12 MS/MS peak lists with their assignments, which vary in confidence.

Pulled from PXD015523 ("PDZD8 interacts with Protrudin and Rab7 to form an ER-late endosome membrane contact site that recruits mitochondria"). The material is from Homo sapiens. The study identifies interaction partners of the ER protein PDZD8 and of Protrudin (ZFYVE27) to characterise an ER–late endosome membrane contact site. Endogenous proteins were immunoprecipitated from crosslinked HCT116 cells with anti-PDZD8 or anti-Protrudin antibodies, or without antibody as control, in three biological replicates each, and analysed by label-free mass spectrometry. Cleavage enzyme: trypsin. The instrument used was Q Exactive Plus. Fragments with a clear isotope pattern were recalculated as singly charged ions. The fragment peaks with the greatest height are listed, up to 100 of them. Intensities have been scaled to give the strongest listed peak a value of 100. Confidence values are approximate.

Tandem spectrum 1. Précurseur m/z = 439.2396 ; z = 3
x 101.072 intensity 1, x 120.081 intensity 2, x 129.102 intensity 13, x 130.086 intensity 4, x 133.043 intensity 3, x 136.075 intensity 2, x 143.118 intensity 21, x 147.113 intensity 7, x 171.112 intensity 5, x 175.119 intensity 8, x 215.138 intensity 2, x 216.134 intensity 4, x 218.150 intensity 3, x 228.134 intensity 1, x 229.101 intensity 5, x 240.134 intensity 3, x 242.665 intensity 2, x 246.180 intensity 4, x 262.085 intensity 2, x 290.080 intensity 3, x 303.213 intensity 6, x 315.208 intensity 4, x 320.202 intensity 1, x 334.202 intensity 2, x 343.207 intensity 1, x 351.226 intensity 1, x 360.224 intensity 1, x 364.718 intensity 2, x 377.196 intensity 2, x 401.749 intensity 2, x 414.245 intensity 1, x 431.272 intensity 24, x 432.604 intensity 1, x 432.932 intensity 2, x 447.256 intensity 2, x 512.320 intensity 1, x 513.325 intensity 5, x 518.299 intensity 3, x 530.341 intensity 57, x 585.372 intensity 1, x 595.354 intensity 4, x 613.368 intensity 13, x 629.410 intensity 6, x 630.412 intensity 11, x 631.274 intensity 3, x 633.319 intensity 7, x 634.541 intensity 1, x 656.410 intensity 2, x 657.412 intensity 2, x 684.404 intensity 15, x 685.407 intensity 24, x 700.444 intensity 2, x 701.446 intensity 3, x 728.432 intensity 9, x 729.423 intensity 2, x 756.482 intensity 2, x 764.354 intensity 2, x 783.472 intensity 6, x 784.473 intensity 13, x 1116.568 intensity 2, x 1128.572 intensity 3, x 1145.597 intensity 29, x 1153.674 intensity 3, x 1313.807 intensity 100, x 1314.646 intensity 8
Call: GLC[+57.0215]EKPLASAAAK (almost certain, 99%)
Peaks accounted for:
y1-H2O	129.102
y1-NH3	130.086
imm C(cam)	133.043
a2	143.118
y1	147.113
b2	171.112
y2	218.150
y4	360.224
y8(2+)	364.718
y5	447.256
y7-H2O	613.368
y8	728.432
y11-NH3	1128.572
y11	1145.597

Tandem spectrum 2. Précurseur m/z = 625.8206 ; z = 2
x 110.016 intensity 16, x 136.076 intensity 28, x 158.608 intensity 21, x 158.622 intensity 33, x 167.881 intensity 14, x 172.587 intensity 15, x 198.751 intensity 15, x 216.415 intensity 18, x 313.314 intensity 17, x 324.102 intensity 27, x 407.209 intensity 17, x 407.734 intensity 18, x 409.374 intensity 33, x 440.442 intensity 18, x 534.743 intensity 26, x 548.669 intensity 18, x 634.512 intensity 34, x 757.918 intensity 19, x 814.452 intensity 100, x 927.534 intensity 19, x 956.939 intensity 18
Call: YC[+57.0215]LPFLQPGR (about even, 60%)
Peaks accounted for:
imm Y	136.076
b2	324.102
y7(2+)	407.734
y7	814.452
y8	927.534

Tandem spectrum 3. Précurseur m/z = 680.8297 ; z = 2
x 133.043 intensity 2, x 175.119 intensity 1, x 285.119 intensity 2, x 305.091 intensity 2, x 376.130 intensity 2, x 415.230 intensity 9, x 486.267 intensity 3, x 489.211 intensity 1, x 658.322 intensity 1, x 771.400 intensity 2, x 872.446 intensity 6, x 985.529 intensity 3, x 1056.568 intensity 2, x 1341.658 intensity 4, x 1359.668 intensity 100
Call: SGC[+57.0215]ALTDAVAPGNK (highly likely, 90%)
Peaks accounted for:
imm C(cam)	133.043
b3	305.091
b4	376.130
y4	415.230
y5	486.267
b5	489.211
y8	771.400
y9	872.446
y10	985.529
y11	1056.568

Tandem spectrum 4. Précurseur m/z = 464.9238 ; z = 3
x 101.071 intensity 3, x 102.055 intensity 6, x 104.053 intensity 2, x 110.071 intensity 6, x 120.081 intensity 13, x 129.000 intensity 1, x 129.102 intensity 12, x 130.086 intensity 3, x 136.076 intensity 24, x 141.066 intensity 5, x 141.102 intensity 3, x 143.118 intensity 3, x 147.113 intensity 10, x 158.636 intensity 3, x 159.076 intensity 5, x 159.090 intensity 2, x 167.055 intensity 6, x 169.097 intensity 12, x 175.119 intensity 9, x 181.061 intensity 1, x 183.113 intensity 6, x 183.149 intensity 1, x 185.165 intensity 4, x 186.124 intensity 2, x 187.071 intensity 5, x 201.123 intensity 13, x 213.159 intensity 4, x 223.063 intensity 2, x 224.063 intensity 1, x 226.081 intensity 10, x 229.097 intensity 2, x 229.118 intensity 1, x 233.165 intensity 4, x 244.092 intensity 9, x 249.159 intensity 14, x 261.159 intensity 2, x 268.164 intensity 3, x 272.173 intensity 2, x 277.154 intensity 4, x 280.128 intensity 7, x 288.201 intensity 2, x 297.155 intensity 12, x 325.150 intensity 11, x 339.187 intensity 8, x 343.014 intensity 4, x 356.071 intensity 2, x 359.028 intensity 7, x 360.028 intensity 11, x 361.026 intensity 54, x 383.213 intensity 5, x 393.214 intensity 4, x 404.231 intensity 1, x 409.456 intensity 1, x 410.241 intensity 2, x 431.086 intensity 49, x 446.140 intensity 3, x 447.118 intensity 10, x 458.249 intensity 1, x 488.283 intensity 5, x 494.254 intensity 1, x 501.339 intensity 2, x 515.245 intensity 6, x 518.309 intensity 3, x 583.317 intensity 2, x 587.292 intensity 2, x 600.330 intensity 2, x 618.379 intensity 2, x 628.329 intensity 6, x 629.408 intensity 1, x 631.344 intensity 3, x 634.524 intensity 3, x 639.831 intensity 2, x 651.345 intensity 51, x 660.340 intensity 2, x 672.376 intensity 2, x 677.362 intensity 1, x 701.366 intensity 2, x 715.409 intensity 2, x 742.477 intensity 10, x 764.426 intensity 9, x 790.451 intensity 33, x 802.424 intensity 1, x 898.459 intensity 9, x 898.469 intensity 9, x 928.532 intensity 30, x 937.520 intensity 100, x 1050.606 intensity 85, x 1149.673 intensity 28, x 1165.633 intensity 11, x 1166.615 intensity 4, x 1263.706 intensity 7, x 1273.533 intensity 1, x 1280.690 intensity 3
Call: ENVLFLTSGTRR (almost certain, 99%)
Peaks accounted for:
a1	102.055
imm F	120.081
y1	175.119
b2-H2O	226.081
b2	244.092
b3-H2O	325.150
y6(2+)	339.187
y6-NH3	660.340
y6	677.362
y7	790.451
y8	937.520
y9	1050.606
y10	1149.673
y11	1263.706

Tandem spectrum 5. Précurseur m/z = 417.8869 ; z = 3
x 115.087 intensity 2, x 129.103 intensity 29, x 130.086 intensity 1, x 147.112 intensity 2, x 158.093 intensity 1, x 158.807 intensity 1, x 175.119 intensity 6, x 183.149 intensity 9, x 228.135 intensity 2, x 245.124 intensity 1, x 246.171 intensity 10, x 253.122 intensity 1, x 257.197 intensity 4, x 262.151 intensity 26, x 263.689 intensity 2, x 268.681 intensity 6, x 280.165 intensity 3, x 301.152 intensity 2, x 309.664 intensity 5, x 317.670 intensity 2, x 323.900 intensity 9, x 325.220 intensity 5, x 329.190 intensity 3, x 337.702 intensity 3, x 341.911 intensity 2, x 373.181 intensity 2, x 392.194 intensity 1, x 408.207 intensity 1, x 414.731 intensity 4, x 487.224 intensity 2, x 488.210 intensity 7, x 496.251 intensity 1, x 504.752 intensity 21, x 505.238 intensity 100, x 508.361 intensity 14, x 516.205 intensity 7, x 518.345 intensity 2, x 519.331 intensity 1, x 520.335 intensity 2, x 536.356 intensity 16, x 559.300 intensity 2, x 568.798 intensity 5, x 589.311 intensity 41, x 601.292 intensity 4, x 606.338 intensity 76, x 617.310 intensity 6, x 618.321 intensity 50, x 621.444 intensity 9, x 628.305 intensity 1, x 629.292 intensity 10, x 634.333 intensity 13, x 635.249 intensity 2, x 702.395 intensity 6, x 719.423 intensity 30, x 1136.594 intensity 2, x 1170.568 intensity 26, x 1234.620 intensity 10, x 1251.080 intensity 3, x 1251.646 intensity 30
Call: FRSGSVIDQSR (highly likely, 90%)
Peaks accounted for:
y1-NH3	158.093
y1	175.119
y2-NH3	245.124
y4(2+)	253.122
y2	262.151
y5-NH3(2+)	301.152
y5(2+)	309.664
b6(2+)	317.670
y3-NH3	373.181
y4-H2O	487.224
y4-NH3	488.210
y4	505.238
y5-NH3	601.292
a6	606.338
b6-NH3	617.310
y5	618.321
b6	634.333
prec	1251.646

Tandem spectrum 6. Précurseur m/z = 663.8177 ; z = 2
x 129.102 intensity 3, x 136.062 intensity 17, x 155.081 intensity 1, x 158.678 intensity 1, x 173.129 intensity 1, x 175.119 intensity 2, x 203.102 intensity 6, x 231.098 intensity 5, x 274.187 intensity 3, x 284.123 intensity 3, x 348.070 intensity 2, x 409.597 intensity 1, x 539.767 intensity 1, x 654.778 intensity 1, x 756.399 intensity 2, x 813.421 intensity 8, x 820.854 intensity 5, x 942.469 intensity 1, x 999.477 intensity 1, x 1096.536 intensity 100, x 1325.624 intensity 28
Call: TEPGEGPQQEVR (almost certain, 99%)
Peaks accounted for:
int PG	155.081
y1	175.119
a2	203.102
b2	231.098
y2	274.187
int EPG	284.123
y10-H2O(2+)	539.767
y6	756.399
y7	813.421
y8	942.469
y9	999.477
y10	1096.536

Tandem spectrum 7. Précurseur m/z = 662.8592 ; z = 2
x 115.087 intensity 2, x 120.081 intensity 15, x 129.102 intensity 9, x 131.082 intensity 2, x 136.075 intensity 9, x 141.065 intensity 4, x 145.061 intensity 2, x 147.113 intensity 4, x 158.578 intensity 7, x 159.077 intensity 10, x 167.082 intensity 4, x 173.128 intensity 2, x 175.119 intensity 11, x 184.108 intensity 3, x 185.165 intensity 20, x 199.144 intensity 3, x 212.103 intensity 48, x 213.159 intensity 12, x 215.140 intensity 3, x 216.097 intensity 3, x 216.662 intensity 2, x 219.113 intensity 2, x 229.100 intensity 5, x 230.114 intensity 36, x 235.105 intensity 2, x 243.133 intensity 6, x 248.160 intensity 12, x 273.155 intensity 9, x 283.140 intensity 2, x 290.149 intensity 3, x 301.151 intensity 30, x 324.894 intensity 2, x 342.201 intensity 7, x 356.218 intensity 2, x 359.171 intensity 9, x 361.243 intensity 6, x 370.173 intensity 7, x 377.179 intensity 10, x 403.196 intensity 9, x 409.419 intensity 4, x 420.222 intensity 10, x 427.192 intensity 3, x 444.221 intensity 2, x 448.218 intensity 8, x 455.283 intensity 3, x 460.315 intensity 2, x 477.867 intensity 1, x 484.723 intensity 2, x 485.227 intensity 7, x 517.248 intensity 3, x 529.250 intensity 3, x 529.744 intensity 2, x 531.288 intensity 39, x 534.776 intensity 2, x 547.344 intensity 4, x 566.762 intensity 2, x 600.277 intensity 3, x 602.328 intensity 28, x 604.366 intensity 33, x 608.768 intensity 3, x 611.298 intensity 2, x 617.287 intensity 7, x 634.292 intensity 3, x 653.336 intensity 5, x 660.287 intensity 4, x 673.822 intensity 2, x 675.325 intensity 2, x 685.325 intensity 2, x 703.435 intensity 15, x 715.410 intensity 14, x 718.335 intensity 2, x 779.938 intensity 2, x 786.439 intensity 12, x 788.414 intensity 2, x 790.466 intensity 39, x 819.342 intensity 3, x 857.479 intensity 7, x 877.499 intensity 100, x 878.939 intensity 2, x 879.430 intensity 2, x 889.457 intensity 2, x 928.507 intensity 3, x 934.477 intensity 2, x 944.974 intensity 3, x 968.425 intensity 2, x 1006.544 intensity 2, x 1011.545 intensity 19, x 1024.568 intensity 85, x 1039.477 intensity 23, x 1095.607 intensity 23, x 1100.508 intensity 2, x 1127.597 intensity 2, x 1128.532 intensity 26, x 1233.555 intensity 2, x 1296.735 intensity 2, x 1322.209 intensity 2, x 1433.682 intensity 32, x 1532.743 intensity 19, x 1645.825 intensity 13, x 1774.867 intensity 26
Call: ASAAFSSVGSVITK (almost certain, 99%)
Peaks accounted for:
imm F	120.081
y1-H2O	129.102
a2	131.082
b2-H2O	141.065
int GS	145.061
y1	147.113
b2	159.077
int VI-CO	185.165
b3-H2O	212.103
int VI	213.159
int IT	215.140
int AF	219.113
b3	230.114
y2	248.160
a4	273.155
b4-H2O	283.140
int AAF	290.149
b4	301.151
y3	361.243
int SAAF	377.179
a5	420.222
b5	448.218
y4	460.315
y5	547.344
y6	604.366
y7	703.435
y8	790.466
y9	877.499
y10	1024.568
y11	1095.607

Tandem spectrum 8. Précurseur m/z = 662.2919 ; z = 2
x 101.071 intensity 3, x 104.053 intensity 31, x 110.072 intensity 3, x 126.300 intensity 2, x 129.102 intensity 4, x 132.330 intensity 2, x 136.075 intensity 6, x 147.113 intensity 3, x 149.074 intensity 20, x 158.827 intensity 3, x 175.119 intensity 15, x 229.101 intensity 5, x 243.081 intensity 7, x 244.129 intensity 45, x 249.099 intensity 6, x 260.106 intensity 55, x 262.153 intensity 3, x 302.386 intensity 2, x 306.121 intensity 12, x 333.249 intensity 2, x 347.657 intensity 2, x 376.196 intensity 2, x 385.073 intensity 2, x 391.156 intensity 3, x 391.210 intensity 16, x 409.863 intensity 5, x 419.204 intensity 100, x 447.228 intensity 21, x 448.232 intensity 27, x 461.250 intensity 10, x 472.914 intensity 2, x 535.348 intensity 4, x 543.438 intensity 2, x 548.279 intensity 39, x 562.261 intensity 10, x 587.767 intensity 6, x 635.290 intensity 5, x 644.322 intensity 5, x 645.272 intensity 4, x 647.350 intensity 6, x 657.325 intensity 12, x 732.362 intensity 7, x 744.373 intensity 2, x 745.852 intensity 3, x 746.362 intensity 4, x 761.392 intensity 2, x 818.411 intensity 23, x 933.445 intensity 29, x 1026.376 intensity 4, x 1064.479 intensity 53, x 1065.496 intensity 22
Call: MQMDGNVSGTQR (almost certain, 99%)
Peaks accounted for:
imm Q	101.071
imm M	104.053
y1	175.119
b2-NH3	243.081
int VSG	244.129
b2	260.106
y4	461.250
y5	548.279
y11-H2O(2+)	587.767
y6	647.350
y7-NH3	744.373
y7	761.392
y8	818.411
y9	933.445
y10	1064.479

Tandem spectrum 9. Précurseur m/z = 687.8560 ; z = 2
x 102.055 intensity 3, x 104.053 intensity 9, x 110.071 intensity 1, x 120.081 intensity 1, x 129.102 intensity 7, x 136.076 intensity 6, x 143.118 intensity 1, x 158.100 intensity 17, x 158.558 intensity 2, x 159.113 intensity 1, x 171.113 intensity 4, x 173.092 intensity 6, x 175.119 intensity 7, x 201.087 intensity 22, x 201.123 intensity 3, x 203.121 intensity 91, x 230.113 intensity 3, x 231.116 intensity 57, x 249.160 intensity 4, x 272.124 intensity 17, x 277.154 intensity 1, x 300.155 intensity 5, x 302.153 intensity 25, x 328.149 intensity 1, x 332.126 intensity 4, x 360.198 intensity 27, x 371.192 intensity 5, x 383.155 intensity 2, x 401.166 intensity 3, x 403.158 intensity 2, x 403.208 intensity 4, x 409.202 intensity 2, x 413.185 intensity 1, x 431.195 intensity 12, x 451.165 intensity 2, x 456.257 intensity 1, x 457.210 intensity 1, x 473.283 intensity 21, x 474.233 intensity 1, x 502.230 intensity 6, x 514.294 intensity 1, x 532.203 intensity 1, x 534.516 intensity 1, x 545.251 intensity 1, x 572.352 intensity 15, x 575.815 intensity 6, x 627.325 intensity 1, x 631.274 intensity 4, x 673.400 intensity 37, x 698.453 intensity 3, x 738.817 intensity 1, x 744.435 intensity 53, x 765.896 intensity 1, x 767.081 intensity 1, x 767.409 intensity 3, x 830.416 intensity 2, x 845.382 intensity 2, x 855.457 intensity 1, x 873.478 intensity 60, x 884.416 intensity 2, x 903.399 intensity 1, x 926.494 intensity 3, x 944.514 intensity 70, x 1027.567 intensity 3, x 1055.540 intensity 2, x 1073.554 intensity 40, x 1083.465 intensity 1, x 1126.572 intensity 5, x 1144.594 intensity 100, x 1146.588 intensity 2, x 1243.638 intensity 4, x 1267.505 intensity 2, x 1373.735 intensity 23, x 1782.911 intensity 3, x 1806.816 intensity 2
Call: MVAEAEATVLGQR (almost certain, 99%)
Peaks accounted for:
imm E	102.055
imm M	104.053
int VA-CO	143.118
int VA	171.113
int AT	173.092
y1	175.119
int AE	201.087
int TV	201.123
a2	203.121
b2	231.116
int AEA	272.124
int VAE	300.155
b3	302.153
y3	360.198
int VAEA	371.192
int AEAE	401.166
b4-H2O	413.185
b4	431.195
y4-NH3	456.257
y4	473.283
b5	502.230
y5	572.352
b6	631.274
y6	673.400
y7	744.435
y8	873.478
b9-H2O	884.416
y9	944.514
y10-H2O	1055.540
y10	1073.554
y11	1144.594

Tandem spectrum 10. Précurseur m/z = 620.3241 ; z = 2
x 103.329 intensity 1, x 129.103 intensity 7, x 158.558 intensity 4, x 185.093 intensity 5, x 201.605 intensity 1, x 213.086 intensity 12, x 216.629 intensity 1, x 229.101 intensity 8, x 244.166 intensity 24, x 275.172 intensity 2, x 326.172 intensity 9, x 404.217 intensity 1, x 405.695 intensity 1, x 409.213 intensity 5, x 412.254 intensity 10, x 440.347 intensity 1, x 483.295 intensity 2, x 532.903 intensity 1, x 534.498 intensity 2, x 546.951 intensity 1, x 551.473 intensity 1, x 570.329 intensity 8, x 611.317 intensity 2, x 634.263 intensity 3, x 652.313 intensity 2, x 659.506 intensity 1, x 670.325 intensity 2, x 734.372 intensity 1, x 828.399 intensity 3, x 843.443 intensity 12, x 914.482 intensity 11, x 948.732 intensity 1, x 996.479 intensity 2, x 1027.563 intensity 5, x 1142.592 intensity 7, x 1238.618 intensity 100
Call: MPEPSKSAPAPK (highly likely, 85%)
Peaks accounted for:
y1-H2O	129.103
b2	229.101
y2	244.166
b8-H2O(2+)	405.695
y4	412.254
y5	483.295
y6	570.329
prec-H2O(2+)	611.317
b6-H2O	652.313
b6	670.325
b8	828.399
b10	996.479

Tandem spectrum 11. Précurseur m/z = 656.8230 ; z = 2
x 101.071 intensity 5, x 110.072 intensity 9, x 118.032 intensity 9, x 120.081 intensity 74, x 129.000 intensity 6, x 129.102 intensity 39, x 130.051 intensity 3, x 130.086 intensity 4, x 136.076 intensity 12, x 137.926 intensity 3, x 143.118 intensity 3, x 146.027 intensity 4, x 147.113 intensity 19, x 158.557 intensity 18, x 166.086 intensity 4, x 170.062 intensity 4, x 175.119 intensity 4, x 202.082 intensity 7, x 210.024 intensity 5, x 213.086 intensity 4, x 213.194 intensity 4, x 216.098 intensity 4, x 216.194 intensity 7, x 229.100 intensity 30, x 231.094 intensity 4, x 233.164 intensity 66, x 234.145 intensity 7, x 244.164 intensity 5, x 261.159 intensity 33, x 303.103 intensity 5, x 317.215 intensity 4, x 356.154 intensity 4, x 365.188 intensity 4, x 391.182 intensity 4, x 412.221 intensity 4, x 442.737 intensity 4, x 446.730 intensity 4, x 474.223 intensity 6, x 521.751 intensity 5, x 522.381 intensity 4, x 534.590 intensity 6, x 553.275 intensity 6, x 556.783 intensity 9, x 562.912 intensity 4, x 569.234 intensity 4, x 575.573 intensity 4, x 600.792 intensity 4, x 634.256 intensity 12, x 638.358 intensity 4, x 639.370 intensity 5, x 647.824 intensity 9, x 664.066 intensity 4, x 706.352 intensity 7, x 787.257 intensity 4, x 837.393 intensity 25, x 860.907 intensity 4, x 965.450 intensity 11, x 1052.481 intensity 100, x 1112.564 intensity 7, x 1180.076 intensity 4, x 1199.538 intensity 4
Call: IFSQMNNIMSK (almost certain, 99%)
Peaks accounted for:
imm Q	101.071
imm F	120.081
y1-H2O	129.102
y1-NH3	130.086
y1	147.113
int SQ	216.098
a2	233.164
y2	234.145
b2	261.159
y3	365.188
y8-H2O(2+)	474.223
prec-H2O(2+)	647.824
y6	706.352
y7	837.393
y8	965.450
y9	1052.481
y10	1199.538

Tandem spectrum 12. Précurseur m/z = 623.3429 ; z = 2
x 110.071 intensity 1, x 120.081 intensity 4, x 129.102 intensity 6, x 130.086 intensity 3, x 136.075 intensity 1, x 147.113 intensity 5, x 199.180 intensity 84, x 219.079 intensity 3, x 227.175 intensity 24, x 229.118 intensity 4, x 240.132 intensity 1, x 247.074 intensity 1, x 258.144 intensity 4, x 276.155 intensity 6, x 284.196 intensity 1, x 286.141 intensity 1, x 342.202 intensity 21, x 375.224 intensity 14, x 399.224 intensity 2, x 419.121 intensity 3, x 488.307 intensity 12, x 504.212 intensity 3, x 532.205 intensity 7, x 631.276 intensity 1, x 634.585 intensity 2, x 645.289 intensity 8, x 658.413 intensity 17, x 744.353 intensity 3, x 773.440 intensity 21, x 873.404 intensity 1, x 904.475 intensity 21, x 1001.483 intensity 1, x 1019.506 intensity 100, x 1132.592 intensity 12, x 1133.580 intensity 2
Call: LLDMDGIIVEK (almost certain, 99%)
Peaks accounted for:
y1-H2O	129.102
y1-NH3	130.086
y1	147.113
a2	199.180
int DM-CO	219.079
b2	227.175
int LD	229.118
int DM	247.074
y2-H2O	258.144
y2	276.155
int GII	284.196
int DGI	286.141
b3	342.202
y3	375.224
int DGII	399.224
int DMDG	419.121
y4	488.307
b6	645.289
y6	658.413
y7	773.440
y8	904.475
y9	1019.506
y10	1132.592